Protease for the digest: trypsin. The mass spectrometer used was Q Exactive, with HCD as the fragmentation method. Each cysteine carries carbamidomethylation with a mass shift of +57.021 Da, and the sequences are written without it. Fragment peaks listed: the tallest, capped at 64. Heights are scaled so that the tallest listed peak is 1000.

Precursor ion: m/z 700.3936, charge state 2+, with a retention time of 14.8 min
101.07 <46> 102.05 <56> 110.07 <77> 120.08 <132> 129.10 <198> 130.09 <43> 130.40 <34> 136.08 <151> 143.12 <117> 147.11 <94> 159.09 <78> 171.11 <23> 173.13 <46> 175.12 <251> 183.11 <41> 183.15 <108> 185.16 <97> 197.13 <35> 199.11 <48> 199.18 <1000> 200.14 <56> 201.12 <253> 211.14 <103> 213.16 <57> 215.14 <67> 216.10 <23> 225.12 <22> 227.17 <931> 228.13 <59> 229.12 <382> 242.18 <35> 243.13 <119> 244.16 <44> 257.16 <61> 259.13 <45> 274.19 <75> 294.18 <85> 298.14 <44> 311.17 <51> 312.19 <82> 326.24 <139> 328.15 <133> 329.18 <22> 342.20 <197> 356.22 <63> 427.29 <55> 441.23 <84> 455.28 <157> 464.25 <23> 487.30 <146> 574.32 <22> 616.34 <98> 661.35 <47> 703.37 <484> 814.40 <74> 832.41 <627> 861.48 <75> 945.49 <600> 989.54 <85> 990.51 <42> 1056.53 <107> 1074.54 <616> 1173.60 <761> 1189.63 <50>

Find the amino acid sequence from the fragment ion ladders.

The 2+ precursor at m/z 700.3936 corresponds to a neutral mass of 1398.773 Da.

With water plus a proton (19.018) as the starting point, the y ladder from the C-terminus reads:
y1 175.12: +156.10 = R
y2 274.19: +99.07 = V
y4 487.30: +213.11 = perhaps G + R, or N + V (order unknown)
y5 616.34: +129.04 = E
y6 703.37: +87.03 = S
y7 832.41: +129.04 = E
y8 945.49: +113.08 = L/I
y9 1074.54: +129.05 = E
y10 1173.60: +99.06 = V
Delta (MH+ - last y): 226.18 = perhaps L/I + L/I

For the b series, read from the N-terminus and start from a proton (1.007):
b2 227.17: +226.16 = perhaps L/I + L/I
b3 326.24: +99.07 = V
b4 455.28: +129.04 = E

Together the steps give [226.16 Da]VELESE[213.11 Da]VR, with each open stretch written as its mass. L is written for L/I.

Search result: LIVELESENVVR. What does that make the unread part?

The gap of 226.16 is LI, calculated 226.168.
The gap of 213.11 is NV, calculated 213.111.
Calculated mass 1398.772 Da; observed 1398.773 Da.

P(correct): 99%
Peak identities:
* 175.12 = y1
* 274.19 = y2
* 487.30 = y4
* 616.34 = y5
* 703.37 = y6
* 832.41 = y7
* 945.49 = y8
* 1074.54 = y9
* 1173.60 = y10
* 227.17 = b2
* 326.24 = b3
* 455.28 = b4
* 257.16 = y2-NH3
* 814.40 = y7-H2O
* 464.25 = y8-H2O 2+
* 1056.53 = y9-H2O
* 199.18 = a2
* 427.29 = a4
* 185.16 = internal-IV-CO
* 201.12 = internal-VE-CO
* 213.16 = internal-IV
* 215.14 = internal-EL-CO
* 225.12 = internal-EL-H2O
* 229.12 = internal-VE
* 243.13 = internal-EL
* 342.20 = internal-IVE
* 102.05 = imm. E